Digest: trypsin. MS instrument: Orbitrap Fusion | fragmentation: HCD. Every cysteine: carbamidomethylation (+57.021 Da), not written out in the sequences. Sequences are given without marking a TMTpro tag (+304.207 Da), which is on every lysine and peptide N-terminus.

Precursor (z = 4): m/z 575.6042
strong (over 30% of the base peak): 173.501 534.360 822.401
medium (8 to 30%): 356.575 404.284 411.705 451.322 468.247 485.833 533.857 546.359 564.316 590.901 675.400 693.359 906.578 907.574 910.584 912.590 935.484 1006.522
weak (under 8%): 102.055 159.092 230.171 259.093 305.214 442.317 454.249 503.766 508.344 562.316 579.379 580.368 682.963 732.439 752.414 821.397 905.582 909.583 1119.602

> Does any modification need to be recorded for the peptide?
The answer is no.

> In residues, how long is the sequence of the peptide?
It has 12 residues.

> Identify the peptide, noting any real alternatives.
VCEEIAIIPSKK - 0.99

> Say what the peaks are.
| m/z | ion |
|---|---|
| 102.055 | immonium E |
| 259.093 | int EE |
| 305.214 | intact tag |
| 356.575 | y4 3+ |
| 404.284 | b1 |
| 442.317 | y2 2+ |
| 451.322 | y1 |
| 485.833 | y3 2+ |
| 534.360 | y4 2+ |
| 564.316 | b2 |
| 590.901 | y5 2+ |
| 682.963 | y7 2+ |
| 693.359 | b3 |
| 822.401 | b4 |
| 935.484 | b5 |
| 1006.522 | b6 |
| 1119.602 | b7 |

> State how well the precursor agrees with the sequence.
We calculate m/z 575.6023, so the error is +3.2 ppm.

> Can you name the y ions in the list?
y1, y2, y3, y4, y5 and y7.

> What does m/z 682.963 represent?
It is y7 2+ at m/z 682.963: the last 7 residues (AIIPSKK), charge 2+.

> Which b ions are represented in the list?
b1, b2, b3, b4, b5, b6 and b7.